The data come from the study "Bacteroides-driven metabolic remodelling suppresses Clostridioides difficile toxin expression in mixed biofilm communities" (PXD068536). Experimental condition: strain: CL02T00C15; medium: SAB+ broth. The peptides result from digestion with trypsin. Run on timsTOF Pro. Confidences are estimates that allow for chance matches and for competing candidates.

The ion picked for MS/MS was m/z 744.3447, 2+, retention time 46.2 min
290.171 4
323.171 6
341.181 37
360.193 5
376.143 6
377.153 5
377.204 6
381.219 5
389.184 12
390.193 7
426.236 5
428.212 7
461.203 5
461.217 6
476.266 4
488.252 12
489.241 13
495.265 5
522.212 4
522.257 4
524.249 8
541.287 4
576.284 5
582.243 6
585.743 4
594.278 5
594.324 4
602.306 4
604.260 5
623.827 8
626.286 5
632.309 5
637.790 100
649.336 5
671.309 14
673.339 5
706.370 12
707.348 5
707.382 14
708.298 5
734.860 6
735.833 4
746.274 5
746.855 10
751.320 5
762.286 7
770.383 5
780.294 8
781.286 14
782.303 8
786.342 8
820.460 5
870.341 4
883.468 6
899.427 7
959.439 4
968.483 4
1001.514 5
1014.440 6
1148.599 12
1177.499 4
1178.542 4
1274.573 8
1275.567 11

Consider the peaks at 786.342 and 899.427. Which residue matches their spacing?
The spacing comes out at 113.085. That corresponds to leucine or isoleucine (L/I), residue mass 113.084.

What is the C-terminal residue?
Arginine (R)

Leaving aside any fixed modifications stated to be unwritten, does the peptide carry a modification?
No.

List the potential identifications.
NVPYDLDFYEGR
P(correct): 99%

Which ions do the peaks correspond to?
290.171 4 unassigned
323.171 6 unassigned
341.181 37 unassigned
360.193 5 int VPY
376.143 6 unassigned
377.153 5 unassigned
377.204 6 unassigned
381.219 5 unassigned
389.184 12 unassigned
390.193 7 unassigned
426.236 5 unassigned
428.212 7 unassigned
461.203 5 unassigned
461.217 6 unassigned
476.266 4 unassigned
488.252 12 unassigned
489.241 13 unassigned
495.265 5 unassigned
522.212 4 unassigned
522.257 4 unassigned
524.249 8 y4
541.287 4 unassigned
576.284 5 unassigned
582.243 6 unassigned
585.743 4 unassigned
594.278 5 unassigned
594.324 4 unassigned
602.306 4 unassigned
604.260 5 int PYDLD
623.827 8 unassigned
626.286 5 unassigned
632.309 5 unassigned
637.790 100 y10^2
649.336 5 unassigned
671.309 14 y5
673.339 5 unassigned
706.370 12 unassigned
707.348 5 unassigned
707.382 14 unassigned
708.298 5 unassigned
734.860 6 unassigned
735.833 4 parent-NH3^2
746.274 5 unassigned
746.855 10 unassigned
751.320 5 unassigned
762.286 7 unassigned
770.383 5 unassigned
780.294 8 unassigned
781.286 14 unassigned
782.303 8 unassigned
786.342 8 y6
820.460 5 unassigned
870.341 4 unassigned
883.468 6 unassigned
899.427 7 y7
959.439 4 unassigned
968.483 4 unassigned
1001.514 5 unassigned
1014.440 6 y8
1148.599 12 unassigned
1177.499 4 y9
1178.542 4 unassigned
1274.573 8 y10
1275.567 11 y10 iso1

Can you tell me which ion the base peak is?
The annotation at m/z 637.790 is y10^2, which stands for the last 10 residues (PYDLDFYEGR), charge 2+.

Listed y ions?
y4, y5, y6, y7, y8, y9 and y10.

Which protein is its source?
Lipoprotein (RVH45_23635, A0AAE4LYW5), residues 613 to 624; it is shared, with other genes numbering 9.

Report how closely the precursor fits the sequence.
That is an error of +1.3 ppm, since the calculated m/z is 744.3437.